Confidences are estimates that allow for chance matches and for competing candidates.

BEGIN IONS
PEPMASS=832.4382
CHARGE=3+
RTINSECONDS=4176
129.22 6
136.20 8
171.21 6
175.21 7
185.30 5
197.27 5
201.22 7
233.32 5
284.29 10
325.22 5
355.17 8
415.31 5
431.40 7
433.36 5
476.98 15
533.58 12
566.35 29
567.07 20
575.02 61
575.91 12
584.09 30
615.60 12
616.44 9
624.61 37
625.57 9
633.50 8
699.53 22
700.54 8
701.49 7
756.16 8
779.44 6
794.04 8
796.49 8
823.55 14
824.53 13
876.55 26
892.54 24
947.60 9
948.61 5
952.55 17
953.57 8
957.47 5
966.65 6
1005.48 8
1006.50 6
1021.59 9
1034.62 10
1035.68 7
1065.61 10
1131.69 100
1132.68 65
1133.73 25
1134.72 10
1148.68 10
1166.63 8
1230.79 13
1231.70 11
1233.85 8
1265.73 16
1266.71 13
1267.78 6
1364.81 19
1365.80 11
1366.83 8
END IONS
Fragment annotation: y7 (699.53), y9 +TF (947.60), y10 +S (1034.62), y11 +P (1131.69), y11^2+ (566.35), y12 +V (1230.79), b8 (952.55), b8^2+ (476.98), b9 +I (1065.61), b9^2+ (533.58), b10 +T (1166.63), b10^2+ (584.09), b11 +V (1265.73), b11^2+ (633.50), b12 +V (1364.81), b10-H2O (1148.68), b10-H2O^2+ (575.02), b11-H2O^2+ (624.61), a7 (796.49), Imm-Y (136.20), y7 isotope (700.54), y9 isotope (948.61), b8 isotope (953.57), y10 isotope (1035.68), y11 isotope (1132.68), y12 isotope (1231.70), b11 isotope (1266.71), b12 isotope (1365.80)
Peptide: RLSSYGC(+57.02)QITVVPSTFPAAEALK
Estimated probability: 0.90
Could also be: nothing close
Mods: carbamidomethylation on C7 | Elemental formula: C111H179N29O34S | Monoisotopic mass: 2494.2890 Da | Mass error: +1.5 ppm | Backbone bonds with an ion: 8 of 22 | Precursor neutral mass: 2494.293 Da

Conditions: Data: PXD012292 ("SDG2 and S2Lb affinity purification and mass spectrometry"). Material from Arabidopsis thaliana was analysed. Conditions of this sample: material: seedlings; time: 10 days old. Protease: trypsin. Spectra were acquired on Orbitrap Fusion. Fragment tolerance: 0.5 m/z.